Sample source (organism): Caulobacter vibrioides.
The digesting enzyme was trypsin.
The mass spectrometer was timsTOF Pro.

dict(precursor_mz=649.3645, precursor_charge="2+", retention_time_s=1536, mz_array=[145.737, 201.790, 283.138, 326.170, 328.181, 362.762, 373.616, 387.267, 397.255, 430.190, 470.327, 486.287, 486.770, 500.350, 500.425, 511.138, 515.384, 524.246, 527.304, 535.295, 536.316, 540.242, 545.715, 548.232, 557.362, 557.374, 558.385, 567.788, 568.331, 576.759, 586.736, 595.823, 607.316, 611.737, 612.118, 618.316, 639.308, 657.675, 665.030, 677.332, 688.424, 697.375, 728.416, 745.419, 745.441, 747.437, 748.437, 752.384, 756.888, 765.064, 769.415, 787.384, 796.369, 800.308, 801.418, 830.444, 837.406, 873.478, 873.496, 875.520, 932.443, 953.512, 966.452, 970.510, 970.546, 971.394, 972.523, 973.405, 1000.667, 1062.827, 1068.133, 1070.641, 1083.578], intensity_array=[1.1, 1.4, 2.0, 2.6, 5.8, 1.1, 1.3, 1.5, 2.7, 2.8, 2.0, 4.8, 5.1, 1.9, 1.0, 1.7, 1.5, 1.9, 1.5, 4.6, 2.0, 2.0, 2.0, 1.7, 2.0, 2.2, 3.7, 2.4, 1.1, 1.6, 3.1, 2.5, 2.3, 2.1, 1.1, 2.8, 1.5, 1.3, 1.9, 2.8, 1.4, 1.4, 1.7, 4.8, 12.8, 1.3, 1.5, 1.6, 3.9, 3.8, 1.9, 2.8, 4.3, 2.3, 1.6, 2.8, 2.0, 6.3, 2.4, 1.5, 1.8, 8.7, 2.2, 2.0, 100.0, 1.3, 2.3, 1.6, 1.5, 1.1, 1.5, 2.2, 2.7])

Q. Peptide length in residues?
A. Its length is 12 residues.

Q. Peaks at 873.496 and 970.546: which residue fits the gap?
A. Subtraction gives 97.050, which matches the residue mass of proline (P) (97.053).

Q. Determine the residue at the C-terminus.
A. Arginine, i.e. R.

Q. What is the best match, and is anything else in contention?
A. LDVPQGMGLIVR
Estimated probability: 99%

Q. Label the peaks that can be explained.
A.
y3 +IVR: 387.267
y4 +L: 500.350
y5 +G: 557.374
y6 +M: 688.424
y7 +G: 745.441
y8 +Q: 873.496
y9 +P: 970.546
b3 +LDV: 328.181
y7-NH3: 728.416
y9-NH3: 953.512
b5-H2O: 535.295
int. PQG: 283.138

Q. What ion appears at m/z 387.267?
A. m/z 387.267 corresponds to y3, i.e. the last 3 residues (IVR), charge 1+.

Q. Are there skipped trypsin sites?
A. Missed cleavages: none.